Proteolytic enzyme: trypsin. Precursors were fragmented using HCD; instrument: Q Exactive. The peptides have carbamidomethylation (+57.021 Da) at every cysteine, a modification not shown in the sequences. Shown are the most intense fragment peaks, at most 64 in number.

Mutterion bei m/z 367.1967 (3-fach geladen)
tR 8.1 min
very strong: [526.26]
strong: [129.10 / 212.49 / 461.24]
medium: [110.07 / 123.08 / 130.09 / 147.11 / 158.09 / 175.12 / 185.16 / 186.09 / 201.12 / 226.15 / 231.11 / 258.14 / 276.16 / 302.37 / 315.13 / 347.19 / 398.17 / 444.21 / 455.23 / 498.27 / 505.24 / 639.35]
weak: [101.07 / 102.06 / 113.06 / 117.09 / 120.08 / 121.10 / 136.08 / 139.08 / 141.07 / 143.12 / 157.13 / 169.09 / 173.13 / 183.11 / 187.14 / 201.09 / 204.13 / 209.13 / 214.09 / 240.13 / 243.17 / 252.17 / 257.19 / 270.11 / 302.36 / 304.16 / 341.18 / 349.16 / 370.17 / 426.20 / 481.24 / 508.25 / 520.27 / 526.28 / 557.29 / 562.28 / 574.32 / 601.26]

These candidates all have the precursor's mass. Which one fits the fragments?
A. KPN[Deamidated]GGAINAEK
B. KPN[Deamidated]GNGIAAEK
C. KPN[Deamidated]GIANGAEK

KPN[Deamidated]GGAINAEK, option A. Matched ions (b and y): 10 for A, 5 for B and 5 for C.

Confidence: confident, 98%
Peaks accounted for:
526.26 → b6
461.24 → y4
129.10 → y1-18
147.11 → y1
398.17 → int PN[Deamidated]GGA
186.09 → int NA
258.14 → y2-18
444.21 → y4-17
347.19 → y3
130.09 → y1-17
455.23 → b5
276.16 → y2
158.09 → int NA-28
639.35 → b7
498.27 → a6
226.15 → b2
315.13 → int NAE
574.32 → y5
102.06 → imm(E)
508.25 → b6-18
341.18 → b3
270.11 → int PN[Deamidated]G
201.09 → int AE
557.29 → y5-17
209.13 → b2-17